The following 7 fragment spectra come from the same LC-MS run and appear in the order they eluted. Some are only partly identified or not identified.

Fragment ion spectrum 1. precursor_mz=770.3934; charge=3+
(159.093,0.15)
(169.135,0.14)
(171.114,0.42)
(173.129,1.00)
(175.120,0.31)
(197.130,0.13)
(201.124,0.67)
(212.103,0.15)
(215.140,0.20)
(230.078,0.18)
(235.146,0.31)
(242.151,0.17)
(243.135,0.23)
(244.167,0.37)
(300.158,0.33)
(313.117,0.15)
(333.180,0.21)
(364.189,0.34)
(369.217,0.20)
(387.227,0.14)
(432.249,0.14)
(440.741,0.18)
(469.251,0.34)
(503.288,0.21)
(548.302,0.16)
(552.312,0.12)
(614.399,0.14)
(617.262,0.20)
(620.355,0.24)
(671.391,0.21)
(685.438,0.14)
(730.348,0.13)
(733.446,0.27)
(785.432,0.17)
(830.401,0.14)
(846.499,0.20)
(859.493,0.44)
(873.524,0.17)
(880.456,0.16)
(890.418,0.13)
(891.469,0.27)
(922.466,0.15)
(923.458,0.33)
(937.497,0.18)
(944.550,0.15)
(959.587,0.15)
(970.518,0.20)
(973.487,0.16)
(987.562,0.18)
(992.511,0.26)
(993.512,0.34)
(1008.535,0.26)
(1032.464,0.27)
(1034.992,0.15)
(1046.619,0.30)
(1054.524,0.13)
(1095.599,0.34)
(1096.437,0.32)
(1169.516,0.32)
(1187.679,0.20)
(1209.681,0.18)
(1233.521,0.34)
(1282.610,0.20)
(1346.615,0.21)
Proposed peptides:
* SLYVSVTVILHSGSDM(+15.99)VEAER via the M+1 peak [90%]
Mods: oxidation on M16
Molecular formula: C99H162N26O35S
Assigned peaks: 173.129 -> a2, 175.120 -> y1, 201.124 -> b2, 300.158 -> int(VEA), 364.189 -> b3, 387.227 -> int(VSVT), 617.262 -> y11(2+), 730.348 -> y13(2+), 830.401 -> y15(2+), 923.458 -> y17(2+), 944.550 -> b9-18, 1032.464 -> y10-64, 1054.524 -> y19(2+), 1169.516 -> y11-64, 1233.521 -> y11, 1282.610 -> y12-64, 1346.615 -> y12

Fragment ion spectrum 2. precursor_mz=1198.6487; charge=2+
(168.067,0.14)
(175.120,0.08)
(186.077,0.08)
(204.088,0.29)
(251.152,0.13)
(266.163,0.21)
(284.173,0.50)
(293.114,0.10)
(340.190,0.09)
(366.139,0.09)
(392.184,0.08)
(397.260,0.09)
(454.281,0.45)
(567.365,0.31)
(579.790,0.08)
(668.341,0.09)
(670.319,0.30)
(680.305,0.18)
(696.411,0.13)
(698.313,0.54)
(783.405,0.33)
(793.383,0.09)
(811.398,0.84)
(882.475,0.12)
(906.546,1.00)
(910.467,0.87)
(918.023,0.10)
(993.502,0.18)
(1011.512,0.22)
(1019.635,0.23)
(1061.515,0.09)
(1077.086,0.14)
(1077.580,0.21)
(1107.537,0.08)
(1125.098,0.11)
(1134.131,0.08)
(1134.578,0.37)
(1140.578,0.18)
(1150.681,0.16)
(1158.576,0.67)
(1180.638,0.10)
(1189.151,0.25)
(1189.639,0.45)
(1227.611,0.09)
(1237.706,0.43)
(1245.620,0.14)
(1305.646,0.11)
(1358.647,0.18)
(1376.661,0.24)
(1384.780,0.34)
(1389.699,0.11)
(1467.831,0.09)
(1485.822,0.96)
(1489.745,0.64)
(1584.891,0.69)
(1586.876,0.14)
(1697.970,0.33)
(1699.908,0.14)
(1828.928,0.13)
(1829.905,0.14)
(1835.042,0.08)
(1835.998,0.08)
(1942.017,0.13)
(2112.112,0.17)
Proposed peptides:
* IEGSSSHLVTFSMLPLEIGLHK via the M+1 peak [99%]
Mods: none
Molecular formula: C108H175N27O32S
Assigned peaks: 251.152 -> int(HL), 266.163 -> y2-18, 284.173 -> y2, 340.190 -> int(PLE), 397.260 -> y3, 454.281 -> y4, 567.365 -> y5, 579.790 -> b11(2+), 670.319 -> a7, 680.305 -> b7-18, 696.411 -> y6, 698.313 -> b7, 783.405 -> a8, 793.383 -> b8-18, 811.398 -> b8, 882.475 -> a9, 906.546 -> y8, 910.467 -> b9, 918.023 -> y16(2+), 993.502 -> b10-18, 1011.512 -> b10, 1019.635 -> y9, 1077.086 -> y20(2+), 1077.580 -> y20(2+) 13C, 1125.098 -> b21(2+), 1140.578 -> b11-18, 1150.681 -> y10, 1158.576 -> b11, 1189.151 -> parent-18(2+), 1189.639 -> parent-17(2+), 1227.611 -> b12-18, 1237.706 -> y11, 1245.620 -> b12, 1358.647 -> b13-18, 1376.661 -> b13, 1384.780 -> y12, 1467.831 -> y13-18, 1485.822 -> y13, 1489.745 -> b14, 1584.891 -> y14, 1697.970 -> y15, 1699.908 -> b16, 1828.928 -> b17, 1835.042 -> y16, 1942.017 -> b18, 2112.112 -> b20

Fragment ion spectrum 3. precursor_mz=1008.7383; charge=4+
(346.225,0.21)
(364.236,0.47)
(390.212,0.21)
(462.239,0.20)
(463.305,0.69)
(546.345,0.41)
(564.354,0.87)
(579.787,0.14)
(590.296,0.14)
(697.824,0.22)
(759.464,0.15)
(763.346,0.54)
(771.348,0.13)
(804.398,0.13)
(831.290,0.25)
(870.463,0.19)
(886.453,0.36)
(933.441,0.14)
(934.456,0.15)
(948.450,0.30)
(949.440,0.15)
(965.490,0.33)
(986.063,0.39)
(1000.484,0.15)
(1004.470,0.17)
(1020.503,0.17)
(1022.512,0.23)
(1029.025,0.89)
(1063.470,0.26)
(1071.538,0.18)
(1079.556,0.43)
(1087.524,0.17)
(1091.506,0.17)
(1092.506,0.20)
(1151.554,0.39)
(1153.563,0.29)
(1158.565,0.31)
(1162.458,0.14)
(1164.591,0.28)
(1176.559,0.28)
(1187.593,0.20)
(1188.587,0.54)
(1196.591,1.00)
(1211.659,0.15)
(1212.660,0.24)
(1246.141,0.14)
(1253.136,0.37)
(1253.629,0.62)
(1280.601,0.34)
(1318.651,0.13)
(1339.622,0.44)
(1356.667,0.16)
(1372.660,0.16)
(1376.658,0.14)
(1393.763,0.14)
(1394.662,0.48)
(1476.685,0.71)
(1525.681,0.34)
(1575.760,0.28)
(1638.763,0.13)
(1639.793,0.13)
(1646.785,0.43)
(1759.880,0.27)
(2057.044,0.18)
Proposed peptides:
* HLIVTPSGC(+57.02)GEQ(+0.98)NMISM(+15.99)TPTVIAVHYLDQTEQWEK via the M+2 peak [75%]
* HLIVTPSGC(+57.02)GEQN(+0.98)MISM(+15.99)TPTVIAVHYLDQTEQWEK via the M+2 peak [15%]
Assigned peaks, taking the likeliest candidate: 346.225 -> b3-18, 364.236 -> b3, 462.239 -> y3, 463.305 -> b4, 546.345 -> b5-18, 564.354 -> b5, 579.787 -> y9-18(2+), 590.296 -> y4, 697.824 -> b13(2+), 763.346 -> b14(2+), 948.450 -> y7, 965.490 -> b9, 1020.503 -> y17-17(2+), 1022.512 -> b10, 1029.025 -> y17(2+), 1063.470 -> y8, 1079.556 -> y18(2+), 1151.554 -> b11, 1158.565 -> y9-18, 1164.591 -> y20-64(2+), 1176.559 -> y9, 1187.593 -> y20-18(2+), 1196.591 -> y20(2+), 1253.136 -> y21(2+), 1253.629 -> y21(2+) 13C, 1280.601 -> b12, 1318.651 -> y22(2+), 1339.622 -> y10, 1394.662 -> b13, 1476.685 -> y11, 1525.681 -> b14, 1575.760 -> y12, 1638.763 -> b15, 1646.785 -> y13, 1759.880 -> y14, 2057.044 -> y17

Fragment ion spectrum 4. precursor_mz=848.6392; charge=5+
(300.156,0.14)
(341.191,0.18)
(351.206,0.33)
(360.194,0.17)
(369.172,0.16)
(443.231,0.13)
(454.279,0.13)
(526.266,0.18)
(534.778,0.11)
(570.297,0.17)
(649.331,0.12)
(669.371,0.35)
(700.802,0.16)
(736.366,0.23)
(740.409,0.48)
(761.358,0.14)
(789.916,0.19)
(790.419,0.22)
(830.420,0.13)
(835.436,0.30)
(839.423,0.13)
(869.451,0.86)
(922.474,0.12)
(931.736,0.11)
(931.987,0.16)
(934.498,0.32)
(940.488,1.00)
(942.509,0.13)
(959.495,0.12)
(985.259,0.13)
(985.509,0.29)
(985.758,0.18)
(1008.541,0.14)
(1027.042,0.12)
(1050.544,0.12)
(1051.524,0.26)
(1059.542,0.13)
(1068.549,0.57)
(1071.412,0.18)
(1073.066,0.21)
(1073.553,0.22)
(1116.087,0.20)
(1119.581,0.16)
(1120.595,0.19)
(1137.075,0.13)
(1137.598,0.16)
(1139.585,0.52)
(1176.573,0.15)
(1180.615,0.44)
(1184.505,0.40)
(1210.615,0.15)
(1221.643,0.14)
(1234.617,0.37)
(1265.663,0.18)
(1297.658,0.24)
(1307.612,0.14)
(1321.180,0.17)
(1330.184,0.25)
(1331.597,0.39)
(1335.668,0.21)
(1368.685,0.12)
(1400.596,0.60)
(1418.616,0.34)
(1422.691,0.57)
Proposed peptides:
* EGISQEALHTQMLTAVQEISHLIEPLASAAQAEASQLGHK via the M+2 peak [85%]
* other [15%]
Mods: none
Molecular formula: C182H298N52O62S
Assigned peaks: 300.156 -> b3, 341.191 -> y3, 454.279 -> y4, 526.266 -> y10-17(2+), 534.778 -> y10(2+), 570.297 -> y11(2+), 649.331 -> y13(2+), 669.371 -> y6, 740.409 -> y7, 789.916 -> y16(2+), 790.419 -> y16(2+) 13C, 869.451 -> y8, 922.474 -> y9-18, 940.488 -> y9, 1027.042 -> y20-18(2+), 1050.544 -> y10-18, 1051.524 -> y10-17, 1068.549 -> y10, 1139.585 -> y11, 1176.573 -> b11-18, 1210.615 -> y12, 1265.663 -> b23(2+), 1297.658 -> y13, 1307.612 -> b12-18, 1321.180 -> b24-18(2+), 1330.184 -> b24(2+), 1368.685 -> y14

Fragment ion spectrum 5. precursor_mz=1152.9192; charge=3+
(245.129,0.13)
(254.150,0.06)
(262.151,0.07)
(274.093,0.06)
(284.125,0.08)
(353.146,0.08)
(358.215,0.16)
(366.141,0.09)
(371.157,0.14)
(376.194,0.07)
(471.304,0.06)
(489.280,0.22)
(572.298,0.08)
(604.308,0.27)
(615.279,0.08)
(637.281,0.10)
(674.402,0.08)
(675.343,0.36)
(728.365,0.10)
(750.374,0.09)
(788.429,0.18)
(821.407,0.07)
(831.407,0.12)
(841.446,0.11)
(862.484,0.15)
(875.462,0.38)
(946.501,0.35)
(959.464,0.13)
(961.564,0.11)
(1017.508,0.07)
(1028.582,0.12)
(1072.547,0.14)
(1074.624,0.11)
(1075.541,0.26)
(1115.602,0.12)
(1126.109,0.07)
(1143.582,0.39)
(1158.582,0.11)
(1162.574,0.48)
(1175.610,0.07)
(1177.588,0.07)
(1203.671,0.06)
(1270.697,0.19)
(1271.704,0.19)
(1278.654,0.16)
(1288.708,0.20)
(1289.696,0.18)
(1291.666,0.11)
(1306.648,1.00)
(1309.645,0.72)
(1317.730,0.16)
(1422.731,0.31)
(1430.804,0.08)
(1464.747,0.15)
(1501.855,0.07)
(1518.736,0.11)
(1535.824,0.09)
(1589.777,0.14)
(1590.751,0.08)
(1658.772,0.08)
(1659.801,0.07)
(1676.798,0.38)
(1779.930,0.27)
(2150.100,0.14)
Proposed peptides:
* DVFRPTDQIAYPDASPFLIFSEASLADLNSR via the M+1 peak [99%]
Mods: none
Molecular formula: C156H235N39O50
Assigned peaks: 245.129 -> int(PF), 262.151 -> y2, 284.125 -> int(PDA), 358.215 -> int(PFL), 371.157 -> int(PDAS), 376.194 -> y3, 489.280 -> y4, 572.298 -> b10(2+), 604.308 -> y5, 615.279 -> int(PDASPF), 675.343 -> y6, 788.429 -> y7, 831.407 -> b7, 875.462 -> y8, 946.501 -> y9, 959.464 -> b8, 1017.508 -> b18(2+), 1072.547 -> b9, 1075.541 -> y10, 1143.582 -> b10, 1162.574 -> y11, 1278.654 -> a11, 1306.648 -> b11, 1309.645 -> y12, 1422.731 -> y13, 1518.736 -> b13, 1535.824 -> y14, 1589.777 -> b14, 1676.798 -> b15, 1779.930 -> y16, 2150.100 -> y20

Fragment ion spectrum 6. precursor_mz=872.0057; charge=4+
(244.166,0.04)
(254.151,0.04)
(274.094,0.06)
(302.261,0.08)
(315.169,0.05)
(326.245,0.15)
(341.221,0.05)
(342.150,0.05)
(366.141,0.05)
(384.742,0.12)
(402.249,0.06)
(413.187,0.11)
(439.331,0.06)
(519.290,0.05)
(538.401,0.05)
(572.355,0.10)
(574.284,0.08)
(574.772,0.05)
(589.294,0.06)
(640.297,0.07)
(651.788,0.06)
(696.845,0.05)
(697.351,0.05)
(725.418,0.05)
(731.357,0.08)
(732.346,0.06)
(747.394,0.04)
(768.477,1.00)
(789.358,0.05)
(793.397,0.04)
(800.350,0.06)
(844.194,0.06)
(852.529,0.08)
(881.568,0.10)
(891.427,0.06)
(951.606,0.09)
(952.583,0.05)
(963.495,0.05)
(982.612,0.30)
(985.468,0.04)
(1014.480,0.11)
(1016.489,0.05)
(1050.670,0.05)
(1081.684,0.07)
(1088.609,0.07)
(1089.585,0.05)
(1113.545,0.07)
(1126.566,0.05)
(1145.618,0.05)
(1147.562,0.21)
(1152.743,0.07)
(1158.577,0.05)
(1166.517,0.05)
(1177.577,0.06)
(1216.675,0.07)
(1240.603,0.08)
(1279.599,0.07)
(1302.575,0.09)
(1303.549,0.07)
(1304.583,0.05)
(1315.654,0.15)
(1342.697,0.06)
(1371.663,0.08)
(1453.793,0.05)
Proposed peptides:
* LLVIVADQVVGLTQGPQVTVDGEAVTLPVAVGAVR via the M+1 peak [85%]
* other [15%]
Mods: none
Molecular formula: C156H267N41O48
Assigned peaks: 326.245 -> b3, 384.742 -> y8(2+), 402.249 -> y4, 439.331 -> b4, 538.401 -> b5, 572.355 -> y6, 768.477 -> y8, 852.529 -> b8, 881.568 -> y9, 951.606 -> b9, 982.612 -> y10, 1050.670 -> b10, 1081.684 -> y11, 1453.793 -> y15

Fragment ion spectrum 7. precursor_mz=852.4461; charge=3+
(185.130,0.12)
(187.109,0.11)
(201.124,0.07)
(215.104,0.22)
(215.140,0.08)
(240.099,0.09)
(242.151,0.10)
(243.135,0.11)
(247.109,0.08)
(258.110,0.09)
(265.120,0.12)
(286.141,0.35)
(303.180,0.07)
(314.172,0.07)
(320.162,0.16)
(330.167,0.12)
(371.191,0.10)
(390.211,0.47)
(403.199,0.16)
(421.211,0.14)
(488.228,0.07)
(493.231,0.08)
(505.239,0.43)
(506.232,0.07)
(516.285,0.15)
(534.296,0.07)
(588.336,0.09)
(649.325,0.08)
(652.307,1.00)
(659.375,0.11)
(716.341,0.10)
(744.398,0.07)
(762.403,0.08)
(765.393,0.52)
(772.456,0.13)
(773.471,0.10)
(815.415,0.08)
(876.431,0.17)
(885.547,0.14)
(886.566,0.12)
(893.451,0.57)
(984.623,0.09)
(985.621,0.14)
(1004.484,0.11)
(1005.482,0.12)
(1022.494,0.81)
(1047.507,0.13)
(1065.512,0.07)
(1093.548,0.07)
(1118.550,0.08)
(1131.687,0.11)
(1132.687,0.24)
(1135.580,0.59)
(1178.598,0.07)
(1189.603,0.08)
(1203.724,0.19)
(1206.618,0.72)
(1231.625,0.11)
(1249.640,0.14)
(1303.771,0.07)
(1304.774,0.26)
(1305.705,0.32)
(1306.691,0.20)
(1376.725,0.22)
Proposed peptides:
* GVYTLDLSSELAVALEQIFDSQR via the M+1 peak [99%]
Mods: none
Molecular formula: C113H180N28O39
Assigned peaks: 185.130 -> int(LA), 201.124 -> int(LS), 215.140 -> int(TL), 240.099 -> int(EQ-18), 242.151 -> int(QI), 243.135 -> int(EL), 247.109 -> int(YT-18), 258.110 -> int(EQ), 265.120 -> int(YT), 303.180 -> y2, 314.172 -> int(ELA), 320.162 -> b3, 330.167 -> int(TLD), 371.191 -> int(LEQ), 390.211 -> y3, 403.199 -> b4-18, 421.211 -> b4, 493.231 -> int(YTLD), 505.239 -> y4, 516.285 -> b5-18, 534.296 -> b5, 649.325 -> b6, 652.307 -> y5, 744.398 -> b7-18, 762.403 -> b7, 765.393 -> y6, 876.431 -> y7-17, 893.451 -> y7, 1004.484 -> y8-18, 1005.482 -> y8-18 13C, 1022.494 -> y8, 1047.507 -> b10-18, 1065.512 -> b10, 1118.550 -> y9-17, 1135.580 -> y9, 1178.598 -> b11, 1206.618 -> y10, 1231.625 -> b12-18, 1249.640 -> b12, 1376.725 -> y12

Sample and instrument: Organism: Equus caballus. Recorded for this sample: material: airway mucus from bronchoalveolar lavage fluid; extract: Alcian Blue precipitated mucus pellet, FASP tryptic digest. Cleaved with trypsin. Mass spectrometer: Q Exactive HF. Fragmentation method: HCD.